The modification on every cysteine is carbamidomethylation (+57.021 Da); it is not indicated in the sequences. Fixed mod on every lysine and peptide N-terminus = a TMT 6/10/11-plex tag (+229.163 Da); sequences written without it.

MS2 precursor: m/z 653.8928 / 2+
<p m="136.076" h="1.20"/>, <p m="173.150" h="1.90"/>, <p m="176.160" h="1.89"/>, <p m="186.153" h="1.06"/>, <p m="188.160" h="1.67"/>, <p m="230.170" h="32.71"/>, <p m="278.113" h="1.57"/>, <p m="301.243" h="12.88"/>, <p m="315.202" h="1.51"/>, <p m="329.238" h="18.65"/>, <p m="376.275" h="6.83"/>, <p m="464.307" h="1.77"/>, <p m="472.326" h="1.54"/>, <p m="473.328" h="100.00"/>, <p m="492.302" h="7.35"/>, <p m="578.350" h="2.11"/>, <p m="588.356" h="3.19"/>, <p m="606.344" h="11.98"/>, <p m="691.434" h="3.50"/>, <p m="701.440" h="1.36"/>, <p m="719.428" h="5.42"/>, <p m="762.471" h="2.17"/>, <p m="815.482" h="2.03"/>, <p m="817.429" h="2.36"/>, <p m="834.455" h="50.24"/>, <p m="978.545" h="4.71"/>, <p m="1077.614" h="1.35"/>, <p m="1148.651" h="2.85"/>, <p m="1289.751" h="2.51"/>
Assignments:
376.28	y1 +K
473.33	y2 +P
588.36	y3 +D
701.44	y4 +L
815.48	y5 +N
978.55	y6 +Y
329.24	b1 +V
492.30	b2 +Y
606.34	b3 +N
719.43	b4 +L
834.46	b5 +D
817.43	b5-NH3
301.24	a1
464.31	a2
578.35	a3
691.43	a4
278.11	int. YN
136.08	immonium Y
230.17	intact tag
Top hit: VYNLDPK
How sure: 99%
Modified residues: only the fixed ones
Chemical formula: C55[13C]8H101N11[15N]2O16
Calculated mass: 1305.7698 Da
Precursor mass error: +0.9 ppm
Matched intensity: 94%
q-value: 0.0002
Residues whose order the peaks leave open: none

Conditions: The sample comes from Staphylococcus aureus. Experimental condition: tmt mix: ticagrelor doses and temperatures (2D thermal proteome profiling). Proteins were digested with trypsin. These spectra were measured on Q Exactive.